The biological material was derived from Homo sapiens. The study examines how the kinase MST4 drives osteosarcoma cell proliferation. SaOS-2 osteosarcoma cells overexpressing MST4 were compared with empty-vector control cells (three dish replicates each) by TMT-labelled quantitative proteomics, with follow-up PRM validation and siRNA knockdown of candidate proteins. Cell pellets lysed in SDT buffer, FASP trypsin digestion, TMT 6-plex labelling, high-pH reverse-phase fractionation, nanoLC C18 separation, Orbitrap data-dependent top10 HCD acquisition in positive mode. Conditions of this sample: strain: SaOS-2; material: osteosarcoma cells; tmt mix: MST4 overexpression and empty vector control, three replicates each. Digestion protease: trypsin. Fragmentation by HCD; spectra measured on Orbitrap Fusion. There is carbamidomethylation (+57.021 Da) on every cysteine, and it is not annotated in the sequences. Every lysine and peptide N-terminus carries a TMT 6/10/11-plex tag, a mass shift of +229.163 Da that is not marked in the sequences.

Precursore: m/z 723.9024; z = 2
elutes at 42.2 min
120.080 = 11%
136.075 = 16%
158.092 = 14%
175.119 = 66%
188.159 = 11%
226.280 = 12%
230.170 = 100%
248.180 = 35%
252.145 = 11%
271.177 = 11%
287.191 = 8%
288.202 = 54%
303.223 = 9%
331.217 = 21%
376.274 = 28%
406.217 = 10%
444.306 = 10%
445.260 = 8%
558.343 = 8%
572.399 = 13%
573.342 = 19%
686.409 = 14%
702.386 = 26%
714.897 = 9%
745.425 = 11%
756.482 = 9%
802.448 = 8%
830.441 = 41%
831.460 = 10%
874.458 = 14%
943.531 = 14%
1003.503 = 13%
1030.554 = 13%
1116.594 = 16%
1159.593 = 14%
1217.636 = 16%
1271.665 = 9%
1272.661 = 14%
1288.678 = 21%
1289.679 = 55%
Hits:
1) TLEEQISEIR	confident, 99%
Mods: only the fixed ones
Calculated mass: 1445.7929 Da
Precursor mass error: -1.8 ppm
Share of listed intensity explained: 60%
Bonds covered: 9 of 9
From protein: CDK5 regulatory subunit-associated protein 2 (CDK5RAP2, Q96SN8)
Order not fixed by the main ion series: none
Assigned peaks: y1 +R at 175.119, y2 +I at 288.202, y6 at 745.425, y7 +E at 874.458, y8 +E at 1003.503, y9 +L at 1116.594, b1 +T at 331.217, b2 +L at 444.306, b3 +E at 573.342, b4 +E at 702.386, b5 +Q at 830.441, b6 +I at 943.531, b7 +S at 1030.554, b8 +E at 1159.593, y1-17 at 158.092, y2-17 at 271.177, a1 at 303.223, a5 at 802.448, p-18^2+ at 714.897, cleaved tag at 230.170